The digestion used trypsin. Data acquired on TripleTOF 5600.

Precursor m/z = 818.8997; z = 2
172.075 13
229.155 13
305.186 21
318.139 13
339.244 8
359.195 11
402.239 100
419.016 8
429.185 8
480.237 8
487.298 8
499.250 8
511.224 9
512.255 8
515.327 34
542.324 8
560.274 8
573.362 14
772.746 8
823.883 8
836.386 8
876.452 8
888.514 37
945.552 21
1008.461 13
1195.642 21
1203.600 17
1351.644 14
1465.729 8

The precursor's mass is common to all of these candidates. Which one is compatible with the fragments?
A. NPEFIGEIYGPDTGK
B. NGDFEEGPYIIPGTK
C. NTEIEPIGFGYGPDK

It's B: NGDFEEGPYIIPGTK. Match counts for b and y ions: 1 for A, 8 for B and 1 for C.

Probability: 99%
Ions assigned:
402.239,y4
888.514,y8
515.327,y5
305.186,y3
945.552,y9
1203.600,y11
172.075,b2
487.298,internal PYII
1465.729,y13